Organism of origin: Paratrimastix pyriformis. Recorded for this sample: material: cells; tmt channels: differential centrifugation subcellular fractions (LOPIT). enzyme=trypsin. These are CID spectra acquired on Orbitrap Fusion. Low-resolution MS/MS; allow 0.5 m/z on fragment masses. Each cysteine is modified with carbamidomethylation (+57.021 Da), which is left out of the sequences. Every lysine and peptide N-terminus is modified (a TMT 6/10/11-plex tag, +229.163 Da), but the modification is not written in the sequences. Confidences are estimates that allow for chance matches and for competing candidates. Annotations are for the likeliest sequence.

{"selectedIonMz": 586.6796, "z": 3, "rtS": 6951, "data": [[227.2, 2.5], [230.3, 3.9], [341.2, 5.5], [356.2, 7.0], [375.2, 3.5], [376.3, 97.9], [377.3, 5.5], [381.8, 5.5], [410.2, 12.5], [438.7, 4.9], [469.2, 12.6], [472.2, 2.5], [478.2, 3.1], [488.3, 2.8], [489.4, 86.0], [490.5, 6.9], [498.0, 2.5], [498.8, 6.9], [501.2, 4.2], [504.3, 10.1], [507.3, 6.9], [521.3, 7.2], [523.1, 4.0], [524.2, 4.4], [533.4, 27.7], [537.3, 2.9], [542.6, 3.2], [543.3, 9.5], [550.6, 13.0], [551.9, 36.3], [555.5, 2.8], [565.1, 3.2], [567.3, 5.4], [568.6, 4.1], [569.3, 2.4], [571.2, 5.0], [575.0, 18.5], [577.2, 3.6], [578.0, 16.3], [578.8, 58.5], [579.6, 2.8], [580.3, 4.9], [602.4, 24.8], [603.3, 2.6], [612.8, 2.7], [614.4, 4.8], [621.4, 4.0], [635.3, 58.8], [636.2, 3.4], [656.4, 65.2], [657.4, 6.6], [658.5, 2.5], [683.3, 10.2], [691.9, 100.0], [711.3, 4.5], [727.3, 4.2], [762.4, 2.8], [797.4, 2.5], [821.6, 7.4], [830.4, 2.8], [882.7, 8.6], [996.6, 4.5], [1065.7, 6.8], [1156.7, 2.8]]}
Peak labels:
ion	m/z
y1 +K	376.3
y2 +I	489.4
y3 +L	602.4
y4 +C	762.4
y4++	381.8
y5++ +N	438.7
y7++ +PE	551.9
b2 +EI	472.2
b3 +A	543.3
b4 +L	656.4
b6 +PE	882.7
b7 +N	996.6
b7++	498.8
b8++ +C	578.8
b9++ +L	635.3
b10++ +I	691.9
b10-H2O++ or b10-NH3++	683.3
y2 M+1	490.5
y3 M+1	603.3
b4 M+1	657.4
Peptide: EIALPENCLIK
Certainty: 99%
Mods: only the fixed ones
Precursor error: +0.4 ppm
Share of listed intensity explained: 70%
Bond coverage: 8 of 10
Organism: Paratrimastix pyriformis